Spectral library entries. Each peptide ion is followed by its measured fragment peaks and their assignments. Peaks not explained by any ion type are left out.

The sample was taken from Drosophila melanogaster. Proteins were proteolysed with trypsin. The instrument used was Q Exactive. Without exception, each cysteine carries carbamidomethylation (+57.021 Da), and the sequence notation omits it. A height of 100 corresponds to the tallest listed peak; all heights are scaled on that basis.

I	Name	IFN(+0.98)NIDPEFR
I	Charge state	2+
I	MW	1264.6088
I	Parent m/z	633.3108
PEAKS
1152.539, 7 (y9)
1005.462, 41 (y8)
988.444, 3 (y8-NH3)
890.435, 19 (y7)
776.391, 8 (y6)
663.308, 22 (y5)
603.316, 2 (b5)
548.282, 100 (y4)
531.257, 6 (y4-NH3)
490.230, 6 (b4)
473.204, 2 (b4-NH3)
462.235, 3 (a4)
377.145, 7 (internal FN(+0.98)N)
376.186, 5 (b3)
343.162, 3 (internal N(+0.98)NI)
322.187, 21 (y2)
305.159, 3 (y2-NH3)
263.102, 3 (internal FN(+0.98))
261.159, 11 (b2)
233.164, 33 (a2)
230.078, 3 (internal N(+0.98)N)
229.117, 3 (internal ID)
227.102, 3 (internal PE)
175.119, 9 (y1)
120.081, 39 (imm F)
Reliability: very strong

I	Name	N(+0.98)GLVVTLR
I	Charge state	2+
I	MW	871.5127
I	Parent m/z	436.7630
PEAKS
757.495, 2 (y7)
700.467, 3 (y6)
587.386, 75 (y5)
488.318, 100 (y4)
389.250, 33 (y3)
385.206, 6 (b4)
372.223, 7 (y3-NH3)
357.213, 9 (a4)
288.203, 5 (y2)
286.139, 34 (b3)
271.175, 7 (y2-NH3)
258.144, 28 (a3)
215.139, 3 (internal TL)
213.159, 5 (internal LV)
201.124, 3 (internal VT)
199.144, 2 (internal VV)
187.144, 3 (internal TL-CO)
185.165, 11 (internal LV-CO)
175.119, 23 (y1)
173.056, 9 (b2)
171.150, 3 (internal VV-CO)
145.060, 4 (a2)
Reliability: very strong

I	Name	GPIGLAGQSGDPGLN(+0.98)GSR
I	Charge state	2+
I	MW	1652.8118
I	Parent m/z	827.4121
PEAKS
1386.656, 11 (y15)
1216.557, 24 (y13)
1145.517, 20 (y12)
960.441, 12 (y10)
953.476, 9 (b11)
873.402, 5 (y9)
701.358, 100 (y7)
683.343, 2 (y7-H2O)
509.308, 11 (b6)
491.298, 2 (b6-H2O)
481.311, 5 (a6)
438.270, 4 (b5)
434.199, 13 (y4)
410.277, 11 (a5)
325.187, 6 (b4)
319.173, 26 (y3)
297.192, 4 (a4)
268.166, 5 (b3)
240.169, 4 (a3)
155.081, 11 (b2)
127.087, 6 (a2)
Reliability: very strong

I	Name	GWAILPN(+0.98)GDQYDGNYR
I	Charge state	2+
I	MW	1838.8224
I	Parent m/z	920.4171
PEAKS
1299.519, 100 (y11)
1281.516, 8 (y11-H2O)
1202.464, 6 (y10)
1087.446, 8 (y9)
915.388, 5 (y7)
541.313, 4 (b5)
513.317, 6 (a5)
509.247, 11 (y4)
428.229, 22 (b4)
400.233, 7 (a4)
326.171, 3 (internal LPN(+0.98))
315.144, 33 (b3)
244.108, 10 (b2)
175.119, 2 (y1)
159.092, 3 (imm W)
Reliability: very strong